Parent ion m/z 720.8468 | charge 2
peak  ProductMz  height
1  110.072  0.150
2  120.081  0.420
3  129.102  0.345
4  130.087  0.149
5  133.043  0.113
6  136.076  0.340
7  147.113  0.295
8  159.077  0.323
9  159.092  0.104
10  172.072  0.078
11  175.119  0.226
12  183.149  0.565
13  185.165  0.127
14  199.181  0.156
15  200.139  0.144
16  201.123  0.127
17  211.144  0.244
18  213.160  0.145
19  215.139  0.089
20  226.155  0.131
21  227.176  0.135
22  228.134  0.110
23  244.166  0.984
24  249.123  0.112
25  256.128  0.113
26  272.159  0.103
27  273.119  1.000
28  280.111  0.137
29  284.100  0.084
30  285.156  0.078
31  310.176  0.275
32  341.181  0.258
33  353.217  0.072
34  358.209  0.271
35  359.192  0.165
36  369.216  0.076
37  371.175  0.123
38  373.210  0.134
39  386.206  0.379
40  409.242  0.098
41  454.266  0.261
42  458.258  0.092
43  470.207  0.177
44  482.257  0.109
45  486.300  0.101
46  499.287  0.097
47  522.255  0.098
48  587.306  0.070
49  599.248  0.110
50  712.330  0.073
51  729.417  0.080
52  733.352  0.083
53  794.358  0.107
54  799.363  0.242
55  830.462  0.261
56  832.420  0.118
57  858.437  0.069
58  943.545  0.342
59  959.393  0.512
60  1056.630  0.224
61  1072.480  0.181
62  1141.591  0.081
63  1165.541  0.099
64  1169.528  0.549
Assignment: TGIPLC(+57.02)SLEC(+57.02)YK
P(correct): 99%
Modifications: carbamidomethylation on C6 and carbamidomethylation on C10
Calculated mass: 1439.6789 Da
Cleavages seen: 10 of 11
Neutral mass: 1439.679 Da
Order not fixed by the main ion series: T1-G2
Marked peaks:
129.102,y1-H2O
130.087,y1-NH3
133.043,Imm-C(cam)
136.076,Imm-Y
147.113,y1
159.077,b2
244.166,a3
272.159,b3
310.176,y2
369.216,b4
371.175,int(PLC(+57.02))
470.207,y3
599.248,y4
712.330,y5
799.363,y6
959.393,y7
1072.480,y8
1169.528,y9

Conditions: Species in the dataset: Spodoptera frugiperda and Trichoplusia ni. Conditions of this sample: strain: Sf21; material: cells; extract: tryptic peptides, high pH reversed-phase prefractionated; method: MaxQuant Andromeda peak list, HCD FTMS. The peptides result from digestion with trypsin. Fragment peaks have been charge-reduced to 1+ wherever their charge could be determined.